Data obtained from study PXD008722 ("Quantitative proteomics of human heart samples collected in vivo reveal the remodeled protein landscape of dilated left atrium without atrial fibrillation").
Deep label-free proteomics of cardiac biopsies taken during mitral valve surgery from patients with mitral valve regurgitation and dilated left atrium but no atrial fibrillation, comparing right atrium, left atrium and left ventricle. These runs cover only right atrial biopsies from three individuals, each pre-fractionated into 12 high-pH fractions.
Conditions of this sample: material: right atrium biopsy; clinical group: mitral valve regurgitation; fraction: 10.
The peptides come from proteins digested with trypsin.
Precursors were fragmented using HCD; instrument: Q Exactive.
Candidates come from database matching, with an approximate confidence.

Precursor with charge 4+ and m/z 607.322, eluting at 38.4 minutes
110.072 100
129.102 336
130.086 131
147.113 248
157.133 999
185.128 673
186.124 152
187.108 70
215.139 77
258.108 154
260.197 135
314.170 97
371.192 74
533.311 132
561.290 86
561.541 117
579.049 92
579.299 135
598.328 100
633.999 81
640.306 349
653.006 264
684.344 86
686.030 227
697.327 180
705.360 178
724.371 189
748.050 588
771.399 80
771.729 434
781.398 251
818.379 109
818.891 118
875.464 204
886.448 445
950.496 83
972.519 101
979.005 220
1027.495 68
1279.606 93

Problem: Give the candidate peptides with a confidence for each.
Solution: LAADVGKGAAQREFHGLGDC[Carbamidomethyl]IIK
Reliability: 0.99

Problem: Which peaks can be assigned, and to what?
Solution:
147.113  y1+
260.197  y2+
533.311  y4+
705.360  y6+
875.464  y8+
886.448  y16++
950.496  y17++
633.999  y17+++
979.005  y18++
653.006  y18+++
686.030  y19+++
724.371  y20+++
748.050  y21+++
561.290  y21++++
771.729  y22+++
579.049  y22++++
185.128  b2+
371.192  b4+
1027.495  b20++
129.102  y1-H2O+
130.086  y1-NH3+
157.133  a2+
186.124  internal GK
258.108  internal AAD
110.072  Imm-H
561.541  y21++++ M+1
579.299  y22++++ M+1